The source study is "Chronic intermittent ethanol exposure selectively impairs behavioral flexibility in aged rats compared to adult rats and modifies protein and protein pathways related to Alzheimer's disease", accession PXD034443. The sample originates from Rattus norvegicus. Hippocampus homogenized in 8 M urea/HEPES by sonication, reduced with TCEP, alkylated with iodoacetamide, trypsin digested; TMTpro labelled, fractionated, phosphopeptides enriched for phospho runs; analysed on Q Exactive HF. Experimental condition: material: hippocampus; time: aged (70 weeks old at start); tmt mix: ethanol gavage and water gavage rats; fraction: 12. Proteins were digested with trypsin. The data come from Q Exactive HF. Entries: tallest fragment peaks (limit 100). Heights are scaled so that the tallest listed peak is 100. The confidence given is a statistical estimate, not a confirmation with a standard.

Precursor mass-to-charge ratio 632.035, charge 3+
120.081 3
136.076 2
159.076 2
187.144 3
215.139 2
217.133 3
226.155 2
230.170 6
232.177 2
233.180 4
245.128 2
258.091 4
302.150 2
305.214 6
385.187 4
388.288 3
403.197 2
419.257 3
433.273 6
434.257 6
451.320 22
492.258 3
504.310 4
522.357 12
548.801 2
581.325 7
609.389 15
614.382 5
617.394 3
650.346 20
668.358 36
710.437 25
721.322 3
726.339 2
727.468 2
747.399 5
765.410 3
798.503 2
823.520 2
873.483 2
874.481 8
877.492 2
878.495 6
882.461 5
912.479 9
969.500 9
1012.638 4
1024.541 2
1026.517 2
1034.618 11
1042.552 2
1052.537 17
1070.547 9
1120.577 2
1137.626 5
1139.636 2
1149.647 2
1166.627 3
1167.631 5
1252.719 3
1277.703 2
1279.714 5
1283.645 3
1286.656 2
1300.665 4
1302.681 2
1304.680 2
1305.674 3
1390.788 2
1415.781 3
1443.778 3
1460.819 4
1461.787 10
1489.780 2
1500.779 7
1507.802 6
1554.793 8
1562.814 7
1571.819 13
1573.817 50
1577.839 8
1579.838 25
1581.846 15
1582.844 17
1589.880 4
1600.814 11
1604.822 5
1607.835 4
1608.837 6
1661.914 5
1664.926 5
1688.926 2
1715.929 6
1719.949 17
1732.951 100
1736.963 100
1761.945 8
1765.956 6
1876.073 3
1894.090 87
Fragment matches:
y1	451.320
y2	614.382
y3	727.468
y4	798.503
y6	1012.638
y7	1149.647
y8	1277.703
y9	1390.788
b1	433.273
b2	504.310
b3	617.394
b5	882.461
b8	1167.631
b10	1443.778
y3-NH3	710.437
a8	1139.636
a10	1415.781
precursor	1894.090
immonium Y	136.076
cleaved tag	305.214
Match: [+304.2071]-QALQDTLALYK[+304.2071] with a sodium ion in place of a proton (+21.982 Da); the site is not settled - 40%
Precursor neutral mass: 1893.083 Da